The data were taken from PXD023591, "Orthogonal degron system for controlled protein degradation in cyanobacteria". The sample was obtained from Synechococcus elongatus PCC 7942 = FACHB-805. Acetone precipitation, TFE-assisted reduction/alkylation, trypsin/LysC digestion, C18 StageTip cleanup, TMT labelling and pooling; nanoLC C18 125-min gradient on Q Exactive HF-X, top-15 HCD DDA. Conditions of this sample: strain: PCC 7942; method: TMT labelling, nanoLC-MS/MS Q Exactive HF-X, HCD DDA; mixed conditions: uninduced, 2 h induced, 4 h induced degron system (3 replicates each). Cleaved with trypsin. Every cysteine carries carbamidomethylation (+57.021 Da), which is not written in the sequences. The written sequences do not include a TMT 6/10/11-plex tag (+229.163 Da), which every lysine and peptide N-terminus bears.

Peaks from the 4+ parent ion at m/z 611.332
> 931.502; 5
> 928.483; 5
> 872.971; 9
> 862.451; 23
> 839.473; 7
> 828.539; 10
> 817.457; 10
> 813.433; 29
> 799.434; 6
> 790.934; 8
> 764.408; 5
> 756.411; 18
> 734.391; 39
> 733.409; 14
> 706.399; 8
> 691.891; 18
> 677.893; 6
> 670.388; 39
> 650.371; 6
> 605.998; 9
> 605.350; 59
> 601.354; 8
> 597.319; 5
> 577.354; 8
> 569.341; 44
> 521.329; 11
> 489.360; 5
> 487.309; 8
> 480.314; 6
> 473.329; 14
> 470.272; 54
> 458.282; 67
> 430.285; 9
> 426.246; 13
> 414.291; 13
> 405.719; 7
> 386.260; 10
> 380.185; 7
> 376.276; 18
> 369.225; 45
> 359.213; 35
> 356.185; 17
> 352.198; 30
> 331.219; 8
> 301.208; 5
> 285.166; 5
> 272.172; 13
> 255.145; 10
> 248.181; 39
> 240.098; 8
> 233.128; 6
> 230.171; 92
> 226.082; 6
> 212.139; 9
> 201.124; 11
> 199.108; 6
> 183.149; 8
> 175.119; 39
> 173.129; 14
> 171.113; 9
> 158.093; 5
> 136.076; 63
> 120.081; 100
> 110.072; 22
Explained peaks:
| m/z | ion |
|---|---|
| 175.119 | y(1) +R |
| 272.172 | y(2) +P |
| 369.225 | y(3) +P |
| 470.272 | y(4) +T |
| 569.341 | y(5) +V |
| 670.388 | y(6) +T |
| 817.457 | y(7) +F |
| 931.502 | y(8) +N |
| 790.934 | y(11)++ +YKE |
| 359.213 | b(1) +E |
| 458.282 | b(2) +V |
| 605.350 | b(3) +F |
| 734.391 | b(4) +E |
| 862.451 | b(5) +Q |
| 691.891 | b(7)++ +YK |
| 756.411 | b(8)++ +E |
| 813.433 | b(9)++ +N |
| 158.093 | y(1)-NH3 |
| 255.145 | y(2)-NH3 |
| 352.198 | y(3)-NH3 |
| 928.483 | b(11)-H2O++ |
| 331.219 | a(1) |
| 430.285 | a(2) |
| 577.354 | a(3) |
| 706.399 | a(4) |
| 171.113 | int. TP-CO |
| 173.129 | int. TV-CO |
| 199.108 | int. TP |
| 201.124 | int. TV |
| 487.309 | int. KE |
| 521.329 | int. YK |
| 601.354 | int. KEN |
| 650.371 | int. YKE |
| 120.081 | Imm-F |
| 136.076 | Imm-Y |
| 230.171 | whole tag |
First choice: EVFEQYKENFTVTPPR
Est. probability: 99%
Alternative assignments: none in contention
Chemical formula: C107[13C]8H174N24[15N]2O32
Calculated mass: 2441.2997 Da
Matched intensity: 77%
Protein match: Photosystem II extrinsic protein U (psbU, Q31M07)
Protein positions: 105-120
Precursor neutral mass: 2441.299 Da